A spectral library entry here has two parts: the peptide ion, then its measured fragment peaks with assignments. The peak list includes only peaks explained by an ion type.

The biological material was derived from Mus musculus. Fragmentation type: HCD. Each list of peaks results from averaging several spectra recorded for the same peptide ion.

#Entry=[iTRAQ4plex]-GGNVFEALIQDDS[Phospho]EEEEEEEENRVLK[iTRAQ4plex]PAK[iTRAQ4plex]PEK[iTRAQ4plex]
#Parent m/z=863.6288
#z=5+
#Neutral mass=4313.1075
102.06 | 90 [imm(E)]
120.08 | 245 [imm(F)]
145.11 | 73 [whole tag]
242.15 | 99 [internal-IQ]
277.12 | 65 [internal-FE]
291.22 | 173 [y1]
373.20 | 105 [b3]
444.27 | 72 [a4]
472.26 | 402 [b4]
517.31 | 194 [y3]
619.33 | 193 [b5]
748.37 | 510 [b6]
786.44 | 95 [y16 3+]
819.41 | 999 [b7]
829.46 | 156 [y17 3+]
872.47 | 107 [y18 3+]
915.49 | 69 [y19 3+]
932.50 | 528 [b8]
957.60 | 205 [y6]
1047.84 | 110 [y22 3+]
Confidence: almost certain

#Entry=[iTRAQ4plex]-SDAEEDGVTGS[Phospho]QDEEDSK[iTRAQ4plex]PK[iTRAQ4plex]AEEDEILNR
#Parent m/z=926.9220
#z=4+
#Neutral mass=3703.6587
102.06 | 95 [imm(E)]
145.11 | 93 [whole tag]
175.12 | 121 [y1]
347.17 | 202 [b2]
418.21 | 139 [b3]
547.25 | 267 [b4]
606.34 | 286 [y13 3+]
644.37 | 169 [y5]
676.29 | 181 [b5]
729.39 | 242 [y11 2+]
730.71 | 102 [y16 3+]
791.32 | 360 [b6]
848.34 | 663 [b7]
902.42 | 596 [parent-H3PO4 4+]
902.67 | 999 [parent-H3PO4 4+ 13C]
902.92 | 939 [parent-H3PO4 4+ 13C2]
909.01 | 227 [y13 2+]
919.41 | 108 [a8]
947.41 | 313 [b8]
966.52 | 95 [y14 2+]
1048.46 | 99 [b9]
1088.52 | 89 [y9]
1095.57 | 133 [y16 2+]
1153.07 | 92 [y17 2+]
1280.14 | 150 [y20-H3PO4 2+]
1330.66 | 155 [y21-H3PO4 2+]
1457.77 | 112 [y11]
Confidence: highly likely

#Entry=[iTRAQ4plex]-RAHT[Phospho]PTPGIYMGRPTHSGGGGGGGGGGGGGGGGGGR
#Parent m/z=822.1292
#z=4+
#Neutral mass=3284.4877
110.07 | 98 [imm(H)]
155.08 | 133 [internal-PG]
171.11 | 84 [internal-GI]
172.07 | 104 [internal-GGG]
229.09 | 99 [internal-GGGG]
268.17 | 83 [internal-PGI]
296.68 | 482 [b4-H3PO4 2+]
346.18 | 88 [y4]
395.73 | 109 [b6-H3PO4 2+]
403.20 | 177 [y5]
435.71 | 196 [b6-H2O 2+]
460.23 | 236 [y6]
472.76 | 114 [b8-H3PO4 2+]
509.31 | 197 [b3]
517.25 | 312 [y7]
521.75 | 103 [b8 2+]
574.27 | 362 [y8]
592.34 | 999 [b4-H3PO4]
631.29 | 355 [y9]
688.31 | 374 [y10]
745.33 | 331 [y11]
746.33 | 96 [y11 13C]
800.03 | 171 [y30 3+]
802.36 | 277 [y12]
859.38 | 231 [y13]
870.41 | 93 [b6-H2O]
916.40 | 149 [y14]
918.91 | 157 [y25 2+]
973.42 | 144 [y15]
984.44 | 146 [y26 2+]
1065.97 | 246 [y27 2+]
1199.55 | 279 [y30 2+]
1201.52 | 119 [y19]
Confidence: highly likely
Could also be: [iTRAQ4plex]-RAHTPT[Phospho]PGIYMGRPTHSGGGGGGGGGGGGGGGGGGR (less likely)